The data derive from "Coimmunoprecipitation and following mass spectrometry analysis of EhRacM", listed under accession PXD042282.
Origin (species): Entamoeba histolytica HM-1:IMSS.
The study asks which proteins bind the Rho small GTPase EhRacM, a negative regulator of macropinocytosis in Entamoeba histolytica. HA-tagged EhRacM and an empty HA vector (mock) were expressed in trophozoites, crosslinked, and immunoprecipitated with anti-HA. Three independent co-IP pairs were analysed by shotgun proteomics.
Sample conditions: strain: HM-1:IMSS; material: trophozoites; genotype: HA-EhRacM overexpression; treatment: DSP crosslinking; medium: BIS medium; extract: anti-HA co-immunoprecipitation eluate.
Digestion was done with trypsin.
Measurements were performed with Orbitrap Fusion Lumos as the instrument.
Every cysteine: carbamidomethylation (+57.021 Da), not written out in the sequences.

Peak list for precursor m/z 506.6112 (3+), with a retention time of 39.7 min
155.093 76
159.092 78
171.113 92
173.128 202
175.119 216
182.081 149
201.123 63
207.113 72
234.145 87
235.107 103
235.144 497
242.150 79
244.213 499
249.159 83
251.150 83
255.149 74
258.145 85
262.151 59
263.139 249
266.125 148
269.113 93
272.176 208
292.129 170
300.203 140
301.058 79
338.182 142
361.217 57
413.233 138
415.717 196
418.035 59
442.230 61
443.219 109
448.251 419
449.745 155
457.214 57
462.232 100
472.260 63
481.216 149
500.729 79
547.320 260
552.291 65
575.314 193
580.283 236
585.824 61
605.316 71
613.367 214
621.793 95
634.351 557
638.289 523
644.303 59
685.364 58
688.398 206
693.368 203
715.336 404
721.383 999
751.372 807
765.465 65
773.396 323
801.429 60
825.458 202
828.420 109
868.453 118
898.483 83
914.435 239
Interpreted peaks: {"y2+": 234.145, "y4+": 462.232, "y5+": 575.314, "y6+": 688.398, "y7+": 825.458, "y7++": 413.233, "b2+": 266.125, "b4+": 481.216, "b5+": 580.283, "b6+": 693.368, "b7++": 415.717, "b8++": 472.260, "b10++": 585.824, "b6-H2O++": 338.182, "a5+": 552.291}
Peptide call: HQTNVIHLINNSK
Assignment confidence: 99%
Not ruled out: none found
Modifications: none
Chemical formula: C65H108N22O20
Precursor error: +0.5 ppm
Intensity explained: 19%
Bond coverage: 9 of 12
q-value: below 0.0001
From protein: COP9 signalosome complex subunit 1, putative (EHI_182890, A0A8U0WPD1)
Species: Entamoeba histolytica
Precursor neutral mass: 1516.812 Da
Order not fixed by the main ion series: H1-Q2, T3-N4, S12-K13